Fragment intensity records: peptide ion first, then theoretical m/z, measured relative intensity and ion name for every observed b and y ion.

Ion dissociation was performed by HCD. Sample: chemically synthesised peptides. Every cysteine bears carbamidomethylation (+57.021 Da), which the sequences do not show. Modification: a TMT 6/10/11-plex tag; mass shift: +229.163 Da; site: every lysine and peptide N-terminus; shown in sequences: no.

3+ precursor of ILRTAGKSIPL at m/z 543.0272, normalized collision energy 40
229.15; 100.0 (y2)
306.72; 9.0 (b3²⁺)
342.24; 1.0 (y3)
343.25; 15.0 (b1)
357.25; 2.0 (b4²⁺)
456.34; 7.0 (b2)
586.37; 3.0 (y9²⁺)
599.91; 7.0 (b7²⁺)
642.91; 7.0 (y10²⁺)
643.42; 23.0 (b8²⁺)
699.96; 10.0 (b9²⁺)
841.55; 2.0 (b6)
843.55; 1.0 (y6)
1015.63; 1.0 (y8)

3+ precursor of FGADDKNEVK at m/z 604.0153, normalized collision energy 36
376.28; 48.0 (y1)
377.24; 21.0 (b1)
434.26; 7.0 (b2)
475.34; 25.0 (y2)
505.30; 7.0 (b3)
538.35; 100.0 (y5²⁺)
546.81; 10.0 (b6²⁺)
595.86; 64.0 (y6²⁺)
603.83; 39.0 (b7²⁺)
620.32; 53.0 (b4)
653.37; 8.0 (y7²⁺)
668.35; 36.0 (b8²⁺)
688.89; 8.0 (y8²⁺)
717.40; 43.0 (y9²⁺)
735.35; 57.0 (b5)
1434.76; 2.0 (b9)

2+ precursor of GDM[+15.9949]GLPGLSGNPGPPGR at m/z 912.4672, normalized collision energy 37
175.12; 15.8 (y1)
287.19; 15.8 (b1)
329.19; 5.3 (y3)
402.22; 100.0 (b2)
426.25; 26.3 (y4)
483.27; 5.3 (y5)
580.32; 57.9 (y6)
606.28; 15.8 (b4)
694.36; 5.3 (y7)
719.36; 31.6 (b5)
751.38; 15.8 (y8)
838.42; 15.8 (y9)
1008.52; 10.5 (y11)
1105.57; 94.7 (y12)
1218.66; 5.3 (y13)
1244.61; 5.3 (b11)
1275.68; 15.8 (y14)

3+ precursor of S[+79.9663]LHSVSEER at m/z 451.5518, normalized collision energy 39
175.12; 93.0 (y1)
304.16; 79.0 (y2)
310.16; 82.0 (y5²⁺)
324.16; 25.0 (b3²⁺)
367.68; 16.0 (b4²⁺)
397.17; 32.0 (b1)
422.20; 5.0 (y7²⁺)
433.20; 10.0 (y3)
520.24; 100.0 (y4)
619.30; 45.0 (y5)
706.34; 76.0 (y6)

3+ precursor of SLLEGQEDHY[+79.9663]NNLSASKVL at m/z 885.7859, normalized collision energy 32
543.37; 25.0 (b3)
619.81; 69.0 (b9²⁺)
672.41; 25.0 (b4)
675.46; 31.0 (y4)
741.33; 83.0 (b10²⁺)
746.50; 44.0 (y5)
777.90; 39.0 (y11²⁺)
798.35; 29.0 (b11²⁺)
833.53; 93.0 (y6)
855.37; 100.0 (b12²⁺)
857.49; 22.0 (b6)
911.91; 60.0 (b13²⁺)
946.61; 22.0 (y7)
986.54; 18.0 (b7)
992.47; 18.0 (y15²⁺)
1060.66; 17.0 (y8)
1101.56; 56.0 (b8)
1174.70; 31.0 (y9)
1417.73; 16.0 (y10)

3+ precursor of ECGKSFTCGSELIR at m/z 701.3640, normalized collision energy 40
175.12; 100.0 (y1)
288.20; 9.0 (y2)
359.21; 32.0 (b1)
401.29; 30.0 (y3)
467.27; 13.0 (b4²⁺)
510.78; 20.0 (b5²⁺)
519.24; 13.0 (b2)
530.33; 5.0 (y4)
576.26; 8.0 (b3)
584.32; 20.0 (b6²⁺)
617.36; 6.0 (y5)
634.84; 19.0 (b7²⁺)
674.38; 19.0 (y6)
714.85; 12.0 (b8²⁺)
743.37; 25.0 (b9²⁺)
763.91; 3.0 (y11²⁺)
786.88; 34.0 (b10²⁺)
792.42; 7.0 (y12²⁺)
834.41; 21.0 (y7)
851.40; 58.0 (b11²⁺)
872.44; 20.0 (y13²⁺)
907.94; 10.0 (b12²⁺)
933.52; 2.0 (b4)
935.46; 20.0 (y8)
964.49; 15.0 (b13²⁺)
1020.55; 1.0 (b5)
1082.53; 15.0 (y9)
1167.62; 1.0 (b6)
1169.56; 24.0 (y10)
1268.67; 1.0 (b7)
1428.70; 2.0 (b8)
1572.76; 1.0 (b10)
1583.84; 1.0 (y12)
1701.80; 1.0 (b11)
1743.87; 1.0 (y13)

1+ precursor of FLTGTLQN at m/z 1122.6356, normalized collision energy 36
261.12; 4.0 (y2)
377.24; 100.0 (b1)
490.32; 65.0 (b2)
591.37; 41.0 (b3)
633.32; 1.0 (y6)
648.39; 44.0 (b4)
749.44; 64.0 (b5)
862.52; 18.0 (b6)
990.58; 13.0 (b7)

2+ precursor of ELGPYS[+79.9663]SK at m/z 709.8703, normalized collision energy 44
359.21; 100.0 (b1)
376.28; 30.0 (y1)
463.31; 15.0 (y2)
472.30; 25.0 (b2)
529.32; 30.0 (b3)
626.37; 2.0 (b4)
789.43; 3.0 (b5)

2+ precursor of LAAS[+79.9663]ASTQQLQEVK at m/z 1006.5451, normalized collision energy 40
343.25; 100.0 (b1)
376.28; 95.0 (y1)
414.29; 86.0 (b2)
475.34; 47.0 (y2)
485.33; 34.0 (b3)
604.39; 27.0 (y3)
732.45; 22.0 (y4)
845.53; 13.0 (y5)
973.59; 5.0 (y6)
1101.65; 2.0 (y7)
1202.69; 2.0 (y8)
1289.73; 2.0 (y9)

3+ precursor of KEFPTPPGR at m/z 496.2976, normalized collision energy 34
175.12; 30.0 (y1)
213.63; 5.0 (y4²⁺)
294.22; 13.0 (b1²⁺)
312.68; 6.0 (y6²⁺)
329.19; 5.0 (y3)
358.74; 99.0 (b2²⁺)
426.25; 38.0 (y4)
432.27; 97.0 (b3²⁺)
480.80; 14.0 (b4²⁺)
527.29; 8.0 (y5)
531.32; 100.0 (b5²⁺)
579.85; 2.0 (b6²⁺)
587.43; 3.0 (b1)
624.35; 60.0 (y6)
656.89; 23.0 (b8²⁺)
716.47; 4.0 (b2)
771.41; 18.0 (y7)
863.54; 5.0 (b3)
900.46; 7.0 (y8)
1061.64; 3.0 (b5)